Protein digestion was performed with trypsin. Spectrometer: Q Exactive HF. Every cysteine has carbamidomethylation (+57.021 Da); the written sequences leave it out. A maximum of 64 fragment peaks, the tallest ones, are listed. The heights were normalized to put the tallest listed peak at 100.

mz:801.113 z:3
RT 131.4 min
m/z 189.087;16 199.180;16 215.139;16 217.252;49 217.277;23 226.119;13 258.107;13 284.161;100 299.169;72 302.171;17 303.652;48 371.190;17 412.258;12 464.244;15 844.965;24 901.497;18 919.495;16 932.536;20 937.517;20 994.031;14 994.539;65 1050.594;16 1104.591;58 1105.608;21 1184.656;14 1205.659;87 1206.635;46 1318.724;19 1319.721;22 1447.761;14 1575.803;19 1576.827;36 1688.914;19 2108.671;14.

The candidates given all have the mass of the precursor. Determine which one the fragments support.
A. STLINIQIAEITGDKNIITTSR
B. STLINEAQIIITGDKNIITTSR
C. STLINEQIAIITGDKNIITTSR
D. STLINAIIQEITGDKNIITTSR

Chosen: D (STLINAIIQEITGDKNIITTSR).

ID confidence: 99%
Fragment annotation:
* 189.087 = b2
* 215.139 = internal-TL
* 258.107 = internal-QE
* 284.161 = b3-H2O
* 299.169 = internal-INA
* 302.171 = b3
* 371.190 = internal-IQE
* 464.244 = y4
* 844.965 = y15++
* 901.497 = y16++
* 932.536 = y8
* 937.517 = b9-NH3
* 994.031 = y18++
* 1050.594 = y19++
* 1104.591 = y10
* 1105.608 = b21-NH3++
* 1205.659 = y11
* 1318.724 = y12
* 1319.721 = y12 13C
* 1447.761 = y13
* 1575.803 = y14
* 1688.914 = y15